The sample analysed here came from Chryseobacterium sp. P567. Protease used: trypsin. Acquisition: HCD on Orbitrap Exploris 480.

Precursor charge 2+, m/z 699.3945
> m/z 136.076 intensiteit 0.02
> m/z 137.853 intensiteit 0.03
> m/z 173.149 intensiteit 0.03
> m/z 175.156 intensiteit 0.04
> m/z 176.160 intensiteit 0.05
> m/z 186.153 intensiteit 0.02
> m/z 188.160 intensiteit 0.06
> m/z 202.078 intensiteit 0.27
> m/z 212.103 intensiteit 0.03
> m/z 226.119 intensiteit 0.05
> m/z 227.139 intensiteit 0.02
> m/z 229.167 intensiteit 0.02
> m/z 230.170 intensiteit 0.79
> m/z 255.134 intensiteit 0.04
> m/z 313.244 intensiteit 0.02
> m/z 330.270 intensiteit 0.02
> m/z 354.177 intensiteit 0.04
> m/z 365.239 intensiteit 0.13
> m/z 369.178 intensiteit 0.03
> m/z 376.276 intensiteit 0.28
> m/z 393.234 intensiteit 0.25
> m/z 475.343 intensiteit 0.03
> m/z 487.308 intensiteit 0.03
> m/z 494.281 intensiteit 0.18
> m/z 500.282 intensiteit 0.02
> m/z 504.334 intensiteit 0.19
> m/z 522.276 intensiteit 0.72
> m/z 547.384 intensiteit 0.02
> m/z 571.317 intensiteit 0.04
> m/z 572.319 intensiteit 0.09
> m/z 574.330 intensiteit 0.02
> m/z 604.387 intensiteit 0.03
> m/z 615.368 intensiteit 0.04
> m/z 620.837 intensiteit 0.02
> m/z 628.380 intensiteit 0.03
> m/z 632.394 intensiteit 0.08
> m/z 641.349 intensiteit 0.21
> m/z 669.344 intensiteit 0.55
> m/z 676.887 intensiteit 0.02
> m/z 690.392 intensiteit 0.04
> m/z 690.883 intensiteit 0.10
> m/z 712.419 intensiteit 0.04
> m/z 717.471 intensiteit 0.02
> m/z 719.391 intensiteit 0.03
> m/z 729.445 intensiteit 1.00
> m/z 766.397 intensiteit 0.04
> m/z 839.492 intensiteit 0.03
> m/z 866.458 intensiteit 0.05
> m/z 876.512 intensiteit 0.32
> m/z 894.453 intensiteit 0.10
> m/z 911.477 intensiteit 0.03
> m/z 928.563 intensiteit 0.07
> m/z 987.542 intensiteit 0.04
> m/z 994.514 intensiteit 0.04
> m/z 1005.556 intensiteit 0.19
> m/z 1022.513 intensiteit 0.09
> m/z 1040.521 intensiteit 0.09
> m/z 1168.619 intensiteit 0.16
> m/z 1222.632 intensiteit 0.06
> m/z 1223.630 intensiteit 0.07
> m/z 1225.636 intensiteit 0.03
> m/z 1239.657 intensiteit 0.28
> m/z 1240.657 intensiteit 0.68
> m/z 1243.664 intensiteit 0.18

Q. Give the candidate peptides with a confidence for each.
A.
1. [+229.1629]-YEFPQQK[+229.1629] - 99%

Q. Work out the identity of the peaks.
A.
729.445,y4
230.170,cleaved tag
522.276,b2
669.344,b3
876.512,y5
376.276,y1
393.234,b1
641.349,a3
1005.556,y6
504.334,y2
494.281,a2
365.239,a1
690.883,parent-NH3++
894.453,b5
1022.513,b6
632.394,y3
226.119,int PQ
866.458,a5
766.397,b4
615.368,y3-NH3
690.392,parent-H2O++
987.542,y6-H2O
354.177,int PQQ
712.419,y4-NH3
994.514,a6
487.308,y2-NH3
136.076,imm(Y)

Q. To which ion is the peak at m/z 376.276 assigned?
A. The ion observed at m/z 376.276 is y1. It represents the last residue (K), charge 1+.

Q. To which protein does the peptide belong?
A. Alpha-glucosidase (AOB46_05585, A0A0N0IXJ7, Chryseobacterium indologenes), residues 147 to 153; the same sequence is also encoded elsewhere (other genes: 5).

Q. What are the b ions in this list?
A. b1, b2, b3, b4, b5 and b6.

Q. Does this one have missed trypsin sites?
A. No, none.